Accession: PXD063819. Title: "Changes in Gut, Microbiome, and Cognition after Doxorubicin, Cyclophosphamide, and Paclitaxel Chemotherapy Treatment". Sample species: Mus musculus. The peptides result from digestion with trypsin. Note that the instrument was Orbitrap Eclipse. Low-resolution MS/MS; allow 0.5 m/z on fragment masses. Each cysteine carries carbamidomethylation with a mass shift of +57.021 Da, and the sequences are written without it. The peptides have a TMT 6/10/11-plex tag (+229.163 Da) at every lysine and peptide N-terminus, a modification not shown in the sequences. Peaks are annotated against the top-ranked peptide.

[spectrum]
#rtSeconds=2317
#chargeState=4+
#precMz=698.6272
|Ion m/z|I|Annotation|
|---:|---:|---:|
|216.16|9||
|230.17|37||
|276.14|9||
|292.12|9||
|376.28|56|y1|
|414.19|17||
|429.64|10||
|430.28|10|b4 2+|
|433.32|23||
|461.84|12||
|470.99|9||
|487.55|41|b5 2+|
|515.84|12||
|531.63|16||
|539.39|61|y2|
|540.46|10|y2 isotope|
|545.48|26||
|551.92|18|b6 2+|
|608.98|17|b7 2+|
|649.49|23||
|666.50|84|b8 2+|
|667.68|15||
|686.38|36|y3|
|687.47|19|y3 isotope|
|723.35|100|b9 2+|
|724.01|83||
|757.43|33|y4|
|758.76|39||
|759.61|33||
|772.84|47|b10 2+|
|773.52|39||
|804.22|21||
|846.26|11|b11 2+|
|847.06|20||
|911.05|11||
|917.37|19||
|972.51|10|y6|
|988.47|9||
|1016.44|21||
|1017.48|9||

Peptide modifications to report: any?
No, none to report.

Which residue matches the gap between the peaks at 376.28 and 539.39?
The peaks are 163.11 apart, matching tyrosine (Y) with residue mass 163.06.

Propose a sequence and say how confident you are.
#1 ATVKDENDNVFQSQAFYK (99%)

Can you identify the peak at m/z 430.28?
m/z 430.28 is identified as b4 2+, representing the first 4 residues (ATVK), charge 2+.

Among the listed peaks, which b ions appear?
b4, b5, b6, b7, b8, b9, b10 and b11.

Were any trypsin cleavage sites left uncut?
1: after K4.

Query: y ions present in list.
y1, y2, y3, y4 and y6.